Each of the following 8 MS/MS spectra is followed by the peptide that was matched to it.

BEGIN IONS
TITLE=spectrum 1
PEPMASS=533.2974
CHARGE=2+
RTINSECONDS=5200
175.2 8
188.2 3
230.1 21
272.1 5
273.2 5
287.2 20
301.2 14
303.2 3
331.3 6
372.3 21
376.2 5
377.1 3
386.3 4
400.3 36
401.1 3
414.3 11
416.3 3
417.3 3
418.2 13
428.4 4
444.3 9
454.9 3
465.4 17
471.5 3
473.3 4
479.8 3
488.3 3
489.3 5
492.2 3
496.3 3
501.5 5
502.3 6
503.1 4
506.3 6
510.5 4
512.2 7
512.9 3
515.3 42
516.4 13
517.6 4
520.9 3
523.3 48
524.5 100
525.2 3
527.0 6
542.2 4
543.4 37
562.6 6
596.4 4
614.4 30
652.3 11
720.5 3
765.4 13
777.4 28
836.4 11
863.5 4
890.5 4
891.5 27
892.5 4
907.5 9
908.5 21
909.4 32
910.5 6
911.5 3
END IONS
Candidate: [+229.1629]-AIEAYNR, secure
Annotated peaks:
y1	175.2
y4	523.3
y5	652.3
y6	765.4
b1	301.2
b2	414.3
b3	543.4
b4	614.4
b5	777.4
b6	891.5
y2-NH3	272.1
y4-NH3	506.3
b3-H2O	525.2
b4-H2O	596.4
a1	273.2
a2	386.3
a3	515.3
a6	863.5
prec-H2O^2+	524.5
b6 13C	892.5

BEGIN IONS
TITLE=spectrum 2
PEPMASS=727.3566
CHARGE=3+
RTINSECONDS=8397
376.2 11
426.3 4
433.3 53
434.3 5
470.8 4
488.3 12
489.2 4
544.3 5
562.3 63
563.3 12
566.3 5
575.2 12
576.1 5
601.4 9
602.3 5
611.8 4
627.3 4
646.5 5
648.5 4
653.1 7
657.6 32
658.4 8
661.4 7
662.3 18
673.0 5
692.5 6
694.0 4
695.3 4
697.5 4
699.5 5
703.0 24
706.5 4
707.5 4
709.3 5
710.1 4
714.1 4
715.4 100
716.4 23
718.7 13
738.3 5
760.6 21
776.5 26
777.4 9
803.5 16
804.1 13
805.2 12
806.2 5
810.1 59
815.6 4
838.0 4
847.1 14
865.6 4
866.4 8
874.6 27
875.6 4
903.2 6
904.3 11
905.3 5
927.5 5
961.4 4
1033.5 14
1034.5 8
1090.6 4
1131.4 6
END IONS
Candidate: [+229.1629]-DEQIPDGM[+15.9949]C[+57.0215]IDVEGK[+229.1629], secure
Annotated peaks:
y1	376.2
y2	433.3
y3	562.3
y4	661.4
y5	776.5
y9^2+	627.3
b4	715.4
b6	927.5
b8^2+	566.3
b9^2+	646.5
b10^2+	703.0
b11^2+	760.6
b12^2+	810.1
b13^2+	874.6
y3-H2O	544.3
b4-H2O	697.5
y2 13C	434.3
y3 13C	563.3
b4 13C	716.4
y5 13C	777.4

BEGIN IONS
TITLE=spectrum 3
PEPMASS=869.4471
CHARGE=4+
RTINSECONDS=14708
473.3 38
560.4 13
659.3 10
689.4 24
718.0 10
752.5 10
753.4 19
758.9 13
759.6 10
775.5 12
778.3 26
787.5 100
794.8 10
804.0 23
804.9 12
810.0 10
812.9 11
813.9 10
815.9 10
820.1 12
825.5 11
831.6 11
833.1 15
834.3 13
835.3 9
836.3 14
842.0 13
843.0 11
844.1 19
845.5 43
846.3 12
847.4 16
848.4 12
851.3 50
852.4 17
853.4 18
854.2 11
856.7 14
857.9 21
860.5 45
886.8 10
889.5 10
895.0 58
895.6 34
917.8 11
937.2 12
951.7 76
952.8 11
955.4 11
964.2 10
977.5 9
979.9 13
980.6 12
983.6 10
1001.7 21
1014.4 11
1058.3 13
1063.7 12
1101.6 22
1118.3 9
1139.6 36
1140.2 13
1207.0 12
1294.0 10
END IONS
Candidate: [+229.1629]-GFLEVSNSPLSEEAVLGFEYGMSIESPK[+229.1629], probable
Annotated peaks:
y2	473.3
y3	560.4
y4	689.4
y6	889.5
y12^2+	787.5
y13^2+	844.1
y17^2+	1058.3
y18^2+	1101.6
y20^2+	1207.0
b5	775.5
b8	1063.7
b14^2+	845.5
b15^2+	895.0
b16^2+	951.7
b19^2+	1118.3

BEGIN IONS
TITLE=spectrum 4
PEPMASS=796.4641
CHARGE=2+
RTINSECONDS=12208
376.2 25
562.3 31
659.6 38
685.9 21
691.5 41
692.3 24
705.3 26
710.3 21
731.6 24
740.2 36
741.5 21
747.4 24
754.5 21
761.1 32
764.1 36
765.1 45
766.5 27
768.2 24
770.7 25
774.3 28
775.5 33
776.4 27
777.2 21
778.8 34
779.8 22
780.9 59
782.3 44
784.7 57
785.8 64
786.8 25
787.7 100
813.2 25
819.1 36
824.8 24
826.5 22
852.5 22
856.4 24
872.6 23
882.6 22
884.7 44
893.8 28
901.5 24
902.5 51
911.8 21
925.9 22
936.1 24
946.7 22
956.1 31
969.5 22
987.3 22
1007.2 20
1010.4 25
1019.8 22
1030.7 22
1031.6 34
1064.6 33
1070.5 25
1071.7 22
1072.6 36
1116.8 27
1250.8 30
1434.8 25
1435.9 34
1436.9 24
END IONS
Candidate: [+229.1629]-LSVSWVEWK[+229.1629], probable
Annotated peaks:
y1	376.2
y2	562.3
y3	691.5
b6	901.5
b7	1030.7
prec-H2O^2+	787.7
y3 13C	692.3

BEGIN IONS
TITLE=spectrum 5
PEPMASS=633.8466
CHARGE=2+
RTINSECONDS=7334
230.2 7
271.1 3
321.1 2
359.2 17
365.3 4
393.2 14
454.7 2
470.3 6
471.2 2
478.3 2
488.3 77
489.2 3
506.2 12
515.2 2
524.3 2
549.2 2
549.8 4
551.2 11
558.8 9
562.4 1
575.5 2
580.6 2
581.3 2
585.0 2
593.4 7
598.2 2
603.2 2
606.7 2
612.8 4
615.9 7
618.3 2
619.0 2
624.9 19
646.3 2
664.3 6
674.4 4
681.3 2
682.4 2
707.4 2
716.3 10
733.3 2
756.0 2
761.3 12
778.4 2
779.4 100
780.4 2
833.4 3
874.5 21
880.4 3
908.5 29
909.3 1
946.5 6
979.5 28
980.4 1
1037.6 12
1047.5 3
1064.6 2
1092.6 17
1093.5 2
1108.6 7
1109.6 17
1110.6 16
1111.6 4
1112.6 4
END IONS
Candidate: [+229.1629]-YLSADEALR, secure
Annotated peaks:
y3	359.2
y4	488.3
y5	603.2
y6	674.4
y7	761.3
y8	874.5
b1	393.2
b2	506.2
b3	593.4
b4	664.3
b5	779.4
b6	908.5
b7	979.5
b8	1092.6
y2-NH3	271.1
y4-H2O	470.3
a1	365.3
a2	478.3
a6	880.4
prec-H2O^2+	624.9
y4 13C	489.2
b5 13C	780.4
b6 13C	909.3
b7 13C	980.4
b8 13C	1093.5

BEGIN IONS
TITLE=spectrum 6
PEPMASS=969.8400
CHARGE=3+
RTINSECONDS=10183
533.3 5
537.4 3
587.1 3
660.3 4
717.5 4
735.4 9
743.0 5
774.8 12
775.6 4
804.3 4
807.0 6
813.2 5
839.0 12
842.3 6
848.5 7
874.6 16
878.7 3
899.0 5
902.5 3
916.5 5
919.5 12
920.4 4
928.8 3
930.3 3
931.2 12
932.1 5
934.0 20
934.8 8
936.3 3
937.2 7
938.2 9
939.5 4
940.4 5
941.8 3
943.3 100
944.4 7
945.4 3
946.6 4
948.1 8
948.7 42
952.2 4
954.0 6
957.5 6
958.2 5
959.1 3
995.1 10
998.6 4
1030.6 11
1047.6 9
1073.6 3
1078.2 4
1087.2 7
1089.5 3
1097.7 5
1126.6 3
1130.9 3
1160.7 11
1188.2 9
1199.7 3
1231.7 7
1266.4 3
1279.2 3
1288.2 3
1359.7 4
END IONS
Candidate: [+229.1629]-K[+229.1629]VEEEVM[+15.9949]NDQALQALSDSLGTR, secure
Annotated peaks:
y5	533.3
y7	735.4
y8	848.5
y9	919.5
y10	1047.6
y11	1160.7
y13	1359.7
b5	1073.6
b9^2+	774.8
b10^2+	839.0
b11^2+	874.6
b12^2+	931.2
b13^2+	995.1
b15^2+	1087.2
b17^2+	1188.2
b19^2+	1288.2
b14^2+ or y10-NH3	1030.6
y9 13C	920.4

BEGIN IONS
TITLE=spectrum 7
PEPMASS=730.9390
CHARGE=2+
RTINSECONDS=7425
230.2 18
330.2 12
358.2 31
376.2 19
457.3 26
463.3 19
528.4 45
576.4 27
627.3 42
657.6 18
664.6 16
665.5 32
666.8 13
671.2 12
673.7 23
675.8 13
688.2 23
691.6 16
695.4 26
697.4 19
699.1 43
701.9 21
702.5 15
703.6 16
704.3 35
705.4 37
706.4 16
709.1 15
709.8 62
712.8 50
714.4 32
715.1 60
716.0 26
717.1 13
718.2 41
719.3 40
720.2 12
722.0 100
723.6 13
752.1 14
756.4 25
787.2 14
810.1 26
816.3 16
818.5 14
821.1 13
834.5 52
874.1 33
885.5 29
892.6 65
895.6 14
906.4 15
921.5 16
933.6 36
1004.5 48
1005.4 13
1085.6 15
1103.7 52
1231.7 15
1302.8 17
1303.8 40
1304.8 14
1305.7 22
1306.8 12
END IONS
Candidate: [+229.1629]-QVAVEELSK[+229.1629], secure
Annotated peaks:
y1	376.2
y2	463.3
y3	576.4
y4	705.4
y5	834.5
y6	933.6
y7	1004.5
y8	1103.7
b1	358.2
b2	457.3
b3	528.4
b4	627.3
b5	756.4
b6	885.5
b8	1085.6
a1	330.2
prec-H2O^2+	722.0
y4 13C	706.4
y7 13C	1005.4

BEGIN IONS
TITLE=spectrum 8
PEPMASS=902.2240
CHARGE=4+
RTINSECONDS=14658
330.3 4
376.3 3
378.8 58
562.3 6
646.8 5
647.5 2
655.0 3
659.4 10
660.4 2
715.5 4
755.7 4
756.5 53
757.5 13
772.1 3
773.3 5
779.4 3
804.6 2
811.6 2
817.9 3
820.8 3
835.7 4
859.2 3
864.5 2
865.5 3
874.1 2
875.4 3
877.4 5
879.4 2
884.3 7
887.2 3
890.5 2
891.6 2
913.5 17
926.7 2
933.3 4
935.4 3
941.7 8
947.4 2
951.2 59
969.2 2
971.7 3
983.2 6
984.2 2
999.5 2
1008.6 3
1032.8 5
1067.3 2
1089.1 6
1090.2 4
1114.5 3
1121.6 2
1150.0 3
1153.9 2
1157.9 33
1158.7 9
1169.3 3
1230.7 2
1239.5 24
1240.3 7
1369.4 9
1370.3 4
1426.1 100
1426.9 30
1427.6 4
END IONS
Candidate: [+229.1629]-ALIDM[+15.9949]YAEGVADLDEIVLHYPYIPPGEK[+229.1629], probable
Annotated peaks:
y1	376.3
y3	562.3
y4	659.4
y5	756.5
y5^2+	378.8
b18^2+	1089.1
b19^2+	1157.9
b20^2+	1239.5
b22^2+	1369.4
b23^2+	1426.1
y4 13C	660.4
y5 13C	757.5

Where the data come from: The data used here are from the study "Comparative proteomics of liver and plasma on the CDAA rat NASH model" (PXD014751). Material from Rattus norvegicus was analysed. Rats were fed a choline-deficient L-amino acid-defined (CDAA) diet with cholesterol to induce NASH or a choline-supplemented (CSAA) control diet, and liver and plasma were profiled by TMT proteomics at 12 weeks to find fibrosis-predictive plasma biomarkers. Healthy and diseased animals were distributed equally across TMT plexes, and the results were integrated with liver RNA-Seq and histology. Recorded for this sample: strain: Han Wistar (RjHan:WI); time: 12 weeks on diet; diet: CDAA and CSAA animals mixed in one TMT plex. The digestion used trypsin. Run on Orbitrap Fusion Lumos, fragmented with CID. Fragment tolerance: 0.5 m/z.